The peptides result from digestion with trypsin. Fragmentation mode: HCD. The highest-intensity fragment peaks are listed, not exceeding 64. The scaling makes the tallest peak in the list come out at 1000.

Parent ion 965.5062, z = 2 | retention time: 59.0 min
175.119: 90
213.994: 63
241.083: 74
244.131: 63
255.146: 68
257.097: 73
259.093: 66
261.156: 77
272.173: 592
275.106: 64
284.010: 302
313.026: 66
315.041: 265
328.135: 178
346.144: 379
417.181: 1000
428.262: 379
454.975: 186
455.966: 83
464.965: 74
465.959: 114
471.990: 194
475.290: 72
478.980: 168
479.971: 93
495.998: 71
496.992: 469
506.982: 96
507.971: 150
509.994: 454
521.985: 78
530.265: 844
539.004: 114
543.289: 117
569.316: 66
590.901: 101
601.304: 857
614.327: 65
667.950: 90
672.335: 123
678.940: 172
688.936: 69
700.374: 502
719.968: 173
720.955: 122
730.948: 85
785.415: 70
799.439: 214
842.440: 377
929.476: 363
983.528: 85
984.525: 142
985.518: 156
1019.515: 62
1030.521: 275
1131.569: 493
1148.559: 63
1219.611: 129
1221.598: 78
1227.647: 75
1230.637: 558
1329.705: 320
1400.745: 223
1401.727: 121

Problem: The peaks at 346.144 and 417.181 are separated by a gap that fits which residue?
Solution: The difference is 71.037, which corresponds to alanine (A), residue mass 71.037.

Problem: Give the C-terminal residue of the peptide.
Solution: That is arginine (R).

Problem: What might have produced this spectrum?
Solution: (ac)-MTAALAVVTTSGLEDGVPR (prob. 99%)

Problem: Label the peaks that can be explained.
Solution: 175.119 [y1] | 244.131 [int. TAA] | 255.146 [y2-NH3] | 257.097 [b2-H2O] | 272.173 [y2] | 275.106 [b2] | 328.135 [b3-H2O] | 346.144 [b3] | 417.181 [b4] | 428.262 [y4] | 530.265 [b5] | 543.289 [y5] | 601.304 [b6] | 672.335 [y6] | 700.374 [b7] | 785.415 [y7] | 799.439 [b8] | 842.440 [y8] | 929.476 [y9] | 983.528 [b10-H2O] | 1030.521 [y10] | 1131.569 [y11] | 1230.637 [y12] | 1329.705 [y13] | 1400.745 [y14]

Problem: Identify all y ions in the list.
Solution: y1, y2, y4, y5, y6, y7, y8, y9, y10, y11, y12, y13 and y14.